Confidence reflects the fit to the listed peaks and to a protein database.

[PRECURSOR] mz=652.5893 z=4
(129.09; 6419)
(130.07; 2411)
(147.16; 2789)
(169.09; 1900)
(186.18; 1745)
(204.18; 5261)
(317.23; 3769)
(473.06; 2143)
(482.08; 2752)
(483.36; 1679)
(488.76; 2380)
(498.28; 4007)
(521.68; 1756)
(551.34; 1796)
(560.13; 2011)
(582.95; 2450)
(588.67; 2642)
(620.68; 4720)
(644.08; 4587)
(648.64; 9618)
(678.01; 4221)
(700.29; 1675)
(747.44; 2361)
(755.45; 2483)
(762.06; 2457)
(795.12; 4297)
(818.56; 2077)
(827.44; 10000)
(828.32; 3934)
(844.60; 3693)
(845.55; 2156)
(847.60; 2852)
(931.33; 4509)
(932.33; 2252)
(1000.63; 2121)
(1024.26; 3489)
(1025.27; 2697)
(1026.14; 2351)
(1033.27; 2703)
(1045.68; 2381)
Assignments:
y24+++ 827.44
y1-H2O 129.09
y2 204.18
y23+++ 795.12
b13++ 678.01
b14+++ 498.28
y3 317.23
y8 844.60
b20-H2O++ 1024.26
y1 147.16
b9++ 482.08
b20++ 1033.27
b17+++ 588.67
y22+++ 762.06
y10 1045.68
y7 or b7 747.44
y8 isotope 845.55
b15+++ 521.68
y2-H2O 186.18
a5 483.36
Sequences that fit: {"KPVGEVHSQFSTGHANSPCTIIIGK": "99%"}
Modifications: none
Chemical formula: C114H183N33O35S
Theoretical neutral mass: 2606.3275 Da
Precursor error: +0.2 ppm
Backbone bonds with an ion: 12 of 24
Species: Homo sapiens
Residues the ladder does not order: G4-Q9, F10-G13, N16-S17, P18-T20

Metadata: Origin (species): Homo sapiens. Recorded for this sample: strain: HEK293T; material: cells; extract: GFP-Trap immunoprecipitate, on-bead tryptic digest. Enzyme used for proteolysis: trypsin. Tandem mass spectra were obtained on Orbitrap Fusion by means of HCD fragmentation. Fragment tolerance: 0.5 m/z.